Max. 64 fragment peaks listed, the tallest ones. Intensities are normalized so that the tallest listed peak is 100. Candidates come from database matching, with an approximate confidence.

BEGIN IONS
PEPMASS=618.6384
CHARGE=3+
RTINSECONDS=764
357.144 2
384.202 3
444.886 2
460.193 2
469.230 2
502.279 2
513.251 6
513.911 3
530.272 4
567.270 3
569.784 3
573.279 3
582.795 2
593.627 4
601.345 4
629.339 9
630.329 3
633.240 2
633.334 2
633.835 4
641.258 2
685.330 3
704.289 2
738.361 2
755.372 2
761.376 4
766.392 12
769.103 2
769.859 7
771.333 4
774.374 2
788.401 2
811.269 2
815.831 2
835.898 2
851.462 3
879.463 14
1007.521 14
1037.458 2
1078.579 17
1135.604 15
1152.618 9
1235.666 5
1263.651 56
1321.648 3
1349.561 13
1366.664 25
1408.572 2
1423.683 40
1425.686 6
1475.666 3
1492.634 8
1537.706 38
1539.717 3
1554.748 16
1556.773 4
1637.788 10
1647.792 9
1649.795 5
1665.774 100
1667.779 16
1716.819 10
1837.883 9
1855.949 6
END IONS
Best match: MREIVHIQAGQCGNQIG
Certainty: low
Runners-up: MREIVHLQAGQCGNQIG - low
Precursor neutral mass: 1852.893 Da
Marked peaks under the best match:
m/z 502.279: a4
m/z 513.251: b4-NH3
m/z 530.272: b4
m/z 601.345: a5
m/z 629.339: b5
m/z 766.392: b6
m/z 879.463: b7
m/z 1007.521: b8
m/z 1078.579: b9
m/z 1135.604: b10
m/z 1235.666: a11
m/z 1263.651: b11
m/z 1366.664: b12
m/z 1423.683: b13
m/z 1537.706: b14
m/z 1637.788: a15
m/z 1647.792: b15-H2O
m/z 1665.774: b15

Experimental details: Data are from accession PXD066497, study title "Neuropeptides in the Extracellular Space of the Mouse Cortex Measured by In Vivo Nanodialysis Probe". The sample comes from Mus musculus. The spectra come from peptides that were not subjected to protease digestion. The experiment used timsTOF Pro as its mass spectrometer.